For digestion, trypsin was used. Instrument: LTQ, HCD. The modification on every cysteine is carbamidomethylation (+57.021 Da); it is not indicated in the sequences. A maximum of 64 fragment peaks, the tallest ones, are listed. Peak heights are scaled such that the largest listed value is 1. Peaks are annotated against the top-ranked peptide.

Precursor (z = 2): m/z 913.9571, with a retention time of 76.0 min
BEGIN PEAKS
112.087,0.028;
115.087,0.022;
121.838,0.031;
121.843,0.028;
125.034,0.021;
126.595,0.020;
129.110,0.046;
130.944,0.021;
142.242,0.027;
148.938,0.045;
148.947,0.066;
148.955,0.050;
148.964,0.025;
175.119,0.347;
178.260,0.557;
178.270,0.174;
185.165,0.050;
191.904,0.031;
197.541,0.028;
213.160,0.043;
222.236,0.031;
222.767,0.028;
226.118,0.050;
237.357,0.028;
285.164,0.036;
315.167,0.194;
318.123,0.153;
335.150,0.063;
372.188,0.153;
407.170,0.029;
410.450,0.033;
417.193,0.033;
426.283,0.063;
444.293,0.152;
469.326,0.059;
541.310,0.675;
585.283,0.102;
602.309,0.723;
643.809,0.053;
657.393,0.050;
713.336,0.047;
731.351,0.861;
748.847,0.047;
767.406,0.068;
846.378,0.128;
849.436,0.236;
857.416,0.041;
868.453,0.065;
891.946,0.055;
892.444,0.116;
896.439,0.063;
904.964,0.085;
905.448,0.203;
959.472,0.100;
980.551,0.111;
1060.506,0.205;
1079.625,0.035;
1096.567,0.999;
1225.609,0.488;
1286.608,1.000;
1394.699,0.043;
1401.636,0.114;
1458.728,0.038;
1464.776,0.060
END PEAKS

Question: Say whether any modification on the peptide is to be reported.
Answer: No, there is none to report.

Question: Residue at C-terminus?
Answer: R (arginine).

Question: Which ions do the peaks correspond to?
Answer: 112.087 is imm R-NH3; 175.119 is y1; 185.165 is a2; 213.160 is b2; 318.123 is y2-NH3; 335.150 is y2; 417.193 is y3-NH3; 426.283 is b4; 541.310 is b5; 585.283 is y5-NH3; 602.309 is y5; 643.809 is y11^2+; 713.336 is y6-H2O; 731.351 is y6; 767.406 is b7; 846.378 is y7; 857.416 is y15^2+; 868.453 is b8; 905.448 is p-NH3^2+; 959.472 is y8; 1060.506 is y9; 1096.567 is b10; 1225.609 is b11; 1286.608 is y11; 1401.636 is y12

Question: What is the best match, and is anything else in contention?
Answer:
  IVGRDPETLDEPAVCR	0.99

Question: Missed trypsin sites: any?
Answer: 1 (after R4).

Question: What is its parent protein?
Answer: Cobalamin biosynthesis protein CobD (cobD, Q2K7C8), residues 134 to 149.